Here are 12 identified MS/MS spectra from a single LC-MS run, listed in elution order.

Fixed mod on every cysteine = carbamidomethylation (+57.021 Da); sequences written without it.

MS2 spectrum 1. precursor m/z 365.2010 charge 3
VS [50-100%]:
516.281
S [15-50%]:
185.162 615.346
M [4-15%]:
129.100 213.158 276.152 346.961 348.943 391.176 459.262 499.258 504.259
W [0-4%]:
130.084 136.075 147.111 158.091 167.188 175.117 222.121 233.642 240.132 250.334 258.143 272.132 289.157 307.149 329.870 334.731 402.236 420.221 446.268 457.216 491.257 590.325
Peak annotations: 147.111 is y1 +K; 276.152 is y2 +E; 391.176 is y3 +D; 504.259 is y4 +L; 420.221 is b3 +KQY; 491.257 is b4 +A; 590.325 is b5 +V; 129.100 is y1-H2O; 130.084 is y1-NH3; 258.143 is y2-H2O; 240.132 is b2-NH3; 136.075 is immonium Y
Interpretation: KQYAVLDEK
Confidence in the match: strong
Theoretical neutral mass: 1092.5815 Da
Explained intensity: 16%
Measured neutral mass: 1092.581 Da

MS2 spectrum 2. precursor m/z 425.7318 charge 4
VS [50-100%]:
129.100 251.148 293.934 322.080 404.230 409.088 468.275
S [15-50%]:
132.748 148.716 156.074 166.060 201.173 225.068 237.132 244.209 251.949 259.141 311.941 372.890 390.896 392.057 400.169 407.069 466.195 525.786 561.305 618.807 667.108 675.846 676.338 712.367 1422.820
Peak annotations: 404.230 is y8²⁺; 468.275 is y9²⁺ +K; 525.786 is y10²⁺ +D; 561.305 is y11²⁺ +A; 618.807 is y12²⁺ +D; 675.846 is y13²⁺ +N; 251.148 is b2 +LH
Interpretation: LHVNDADKGGPRAPPR
Confidence in the match: strong
Theoretical neutral mass: 1698.8914 Da
Explained intensity: 26%
Measured neutral mass: 1698.898 Da

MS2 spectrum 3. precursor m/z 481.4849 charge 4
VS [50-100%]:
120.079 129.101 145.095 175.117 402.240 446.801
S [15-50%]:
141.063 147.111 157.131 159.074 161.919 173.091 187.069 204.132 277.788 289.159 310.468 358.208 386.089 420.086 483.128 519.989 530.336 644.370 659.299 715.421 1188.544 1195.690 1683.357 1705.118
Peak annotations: 175.117 is y1 +R; 289.159 is y2 +N; 402.240 is y3 +L; 530.336 is y4 +K; 644.370 is y5 +N; 715.421 is y6 +A; 358.208 is y6²⁺; 1188.544 is y10; 173.091 is b2 +AT; 145.095 is a2; 141.063 is int. TG-H2O; 159.074 is int. TG; 187.069 is int. GE; 120.079 is immonium F
Interpretation: ATGEFTKDENDANKLNR
Confidence in the match: strong
Theoretical neutral mass: 1921.9130 Da
Explained intensity: 52%
Measured neutral mass: 1921.910 Da

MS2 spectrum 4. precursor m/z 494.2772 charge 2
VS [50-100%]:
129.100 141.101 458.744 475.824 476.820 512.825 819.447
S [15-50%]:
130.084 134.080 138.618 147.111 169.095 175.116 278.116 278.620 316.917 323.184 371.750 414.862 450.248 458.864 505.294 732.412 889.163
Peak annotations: 147.111 is y1 +K; 505.294 is y5; 732.412 is y7 +NL; 819.447 is y8 +S; 169.095 is b2 +AP; 129.100 is y1-H2O; 130.084 is y1-NH3; 450.248 is y9-NH3²⁺; 141.101 is a2
Interpretation: APSNLGSTLK
Confidence in the match: strong
Theoretical neutral mass: 986.5397 Da
Explained intensity: 41%
Measured neutral mass: 986.540 Da

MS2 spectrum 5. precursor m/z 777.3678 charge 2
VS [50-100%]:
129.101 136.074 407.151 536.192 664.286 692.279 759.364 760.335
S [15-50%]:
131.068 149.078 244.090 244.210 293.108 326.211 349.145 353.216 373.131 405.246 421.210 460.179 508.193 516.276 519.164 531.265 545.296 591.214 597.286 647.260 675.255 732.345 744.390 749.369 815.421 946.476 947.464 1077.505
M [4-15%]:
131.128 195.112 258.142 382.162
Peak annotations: 545.296 is y5; 744.390 is y7 +AQ; 815.421 is y8 +A; 1077.505 is y10 +MM; 349.145 is b3 +QGY; 129.101 is y1-H2O; 258.142 is y2-NH3; 460.179 is b4-NH3; 591.214 is b5-NH3; 136.074 is immonium Y
Interpretation: QGYQMMAAQAAQQK
Confidence in the match: strong
Theoretical neutral mass: 1552.7126 Da
Explained intensity: 26%
Measured neutral mass: 1552.721 Da

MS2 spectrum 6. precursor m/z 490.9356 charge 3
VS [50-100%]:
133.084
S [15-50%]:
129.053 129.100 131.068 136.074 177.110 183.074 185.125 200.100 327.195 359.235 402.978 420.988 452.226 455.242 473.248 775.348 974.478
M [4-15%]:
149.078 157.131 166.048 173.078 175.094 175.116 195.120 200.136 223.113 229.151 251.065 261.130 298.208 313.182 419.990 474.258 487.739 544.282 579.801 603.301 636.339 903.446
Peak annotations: 175.116 is y1 +R; 359.235 is y3 +LA; 474.258 is y4 +D; 603.301 is y5 +E; 775.348 is y7 +GD; 903.446 is y8 +K; 452.226 is y8²⁺; 974.478 is y9 +A; 487.739 is y9²⁺; 544.282 is y10²⁺ +L; 579.801 is y11²⁺ +A; 636.339 is y12²⁺ +L; 200.100 is b2 +AQ; 313.182 is b3 +L; 183.074 is b2-NH3; 298.208 is int. LAL
Interpretation: AQLALAKGDEDLAR
Confidence in the match: very strong
Theoretical neutral mass: 1469.7838 Da
Explained intensity: 32%
Measured neutral mass: 1469.785 Da

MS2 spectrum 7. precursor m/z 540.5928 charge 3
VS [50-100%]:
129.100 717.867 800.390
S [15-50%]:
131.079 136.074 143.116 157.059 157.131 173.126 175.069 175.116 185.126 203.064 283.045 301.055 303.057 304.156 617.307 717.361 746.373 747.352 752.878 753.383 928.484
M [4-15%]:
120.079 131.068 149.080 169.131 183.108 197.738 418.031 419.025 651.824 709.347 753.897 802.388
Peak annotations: 175.116 is y1 +R; 304.156 is y2 +E; 800.390 is y6; 928.484 is y7 +K; 709.347 is y12²⁺; 203.064 is b2 +SD; 175.069 is a2
Interpretation: SDDSSSIKPVWNER
Confidence in the match: strong
Theoretical neutral mass: 1618.7587 Da
Explained intensity: 25%
Measured neutral mass: 1618.757 Da

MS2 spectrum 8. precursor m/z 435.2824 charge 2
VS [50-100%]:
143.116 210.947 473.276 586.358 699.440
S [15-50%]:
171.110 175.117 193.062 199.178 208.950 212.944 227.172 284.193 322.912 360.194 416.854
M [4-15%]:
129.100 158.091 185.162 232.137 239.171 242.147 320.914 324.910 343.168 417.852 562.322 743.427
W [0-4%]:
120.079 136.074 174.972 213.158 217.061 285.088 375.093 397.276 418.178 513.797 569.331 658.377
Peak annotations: 175.117 is y1 +R; 232.137 is y2 +G; 360.194 is y3 +Q; 473.276 is y4 +L; 586.358 is y5 +L; 699.440 is y6 +I; 171.110 is b2 +AV; 284.193 is b3 +I; 397.276 is b4 +L; 158.091 is y1-NH3; 343.168 is y3-NH3; 569.331 is y5-NH3; 143.116 is a2; 185.162 is int. VI-CO; 199.178 is int. IL-CO; 213.158 is int. VI; 227.172 is int. IL; 242.147 is int. LQ
Interpretation: AVILLQGR
Confidence in the match: very strong
Theoretical neutral mass: 868.5494 Da
Explained intensity: 65%
Measured neutral mass: 868.550 Da

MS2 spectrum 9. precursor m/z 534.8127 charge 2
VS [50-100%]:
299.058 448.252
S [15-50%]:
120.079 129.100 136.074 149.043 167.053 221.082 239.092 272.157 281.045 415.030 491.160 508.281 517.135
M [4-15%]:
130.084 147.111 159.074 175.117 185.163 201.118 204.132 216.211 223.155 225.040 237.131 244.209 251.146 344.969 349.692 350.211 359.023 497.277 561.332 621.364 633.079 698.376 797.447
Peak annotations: 147.111 is y1 +K; 204.132 is y2 +G; 448.252 is y4 +PF; 561.332 is y5 +I; 159.074 is b2 +TG; 272.157 is b3 +I; 508.281 is b5 +VH; 621.364 is b6 +I; 129.100 is y1-H2O; 130.084 is y1-NH3; 350.211 is int. IVH; 120.079 is immonium F
Interpretation: TGIVHIPFGK
Confidence in the match: very strong
Theoretical neutral mass: 1067.6128 Da
Explained intensity: 30%
Measured neutral mass: 1067.611 Da

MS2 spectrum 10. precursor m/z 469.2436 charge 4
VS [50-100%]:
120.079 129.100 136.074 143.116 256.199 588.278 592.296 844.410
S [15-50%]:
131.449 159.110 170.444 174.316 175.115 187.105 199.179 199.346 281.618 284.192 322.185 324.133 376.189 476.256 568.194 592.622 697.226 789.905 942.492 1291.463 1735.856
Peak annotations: 322.185 is y2 +FR; 588.278 is y4 +HE; 592.296 is y14³⁺; 187.105 is b2 +VS; 159.110 is a2; 120.079 is immonium F
Interpretation: VSDIKRPEDFVHEFR
Confidence in the match: strong
Theoretical neutral mass: 1872.9482 Da
Explained intensity: 23%
Measured neutral mass: 1872.945 Da

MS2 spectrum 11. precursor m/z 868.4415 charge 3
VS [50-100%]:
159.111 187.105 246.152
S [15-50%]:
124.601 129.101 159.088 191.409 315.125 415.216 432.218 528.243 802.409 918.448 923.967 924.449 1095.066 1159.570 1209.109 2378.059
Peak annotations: 246.152 is y2 +AR; 432.218 is y4 +GE; 802.409 is y7 +IAW; 923.967 is y16²⁺; 1095.066 is y19²⁺ +TQL; 1159.570 is y20²⁺ +E; 1209.109 is y21²⁺ +V; 187.105 is b2 +SV; 415.216 is b4 +VE; 159.111 is a2; 159.088 is immonium W
Interpretation: SVVETQLIAHDKEVHDIAWGEAR
Confidence in the match: strong
Theoretical neutral mass: 2602.3140 Da
Explained intensity: 67%
Measured neutral mass: 2602.303 Da

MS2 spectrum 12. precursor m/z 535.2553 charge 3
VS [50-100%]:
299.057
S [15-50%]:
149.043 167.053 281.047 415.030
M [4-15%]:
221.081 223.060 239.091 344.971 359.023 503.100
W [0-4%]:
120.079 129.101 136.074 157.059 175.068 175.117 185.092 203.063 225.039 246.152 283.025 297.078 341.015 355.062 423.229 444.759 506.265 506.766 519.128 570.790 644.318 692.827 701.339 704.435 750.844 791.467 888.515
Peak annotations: 175.117 is y1 +R; 423.229 is y3 +FT; 506.265 is y8²⁺; 570.790 is y9²⁺ +E; 644.318 is y10²⁺ +F; 701.339 is y11²⁺ +N; 203.063 is b2 +SD; 692.827 is y11-NH3²⁺; 175.068 is a2; 120.079 is immonium F; 506.766 is y8²⁺ M+1
Interpretation: SDNFEGLRFDFTR
Confidence in the match: strong
Theoretical neutral mass: 1602.7427 Da
Explained intensity: 9%
Measured neutral mass: 1602.744 Da

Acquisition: In terms of species, the sample is from Arabidopsis thaliana. enzyme=trypsin. Note that the data were acquired on Orbitrap Exploris 480 with HCD fragmentation.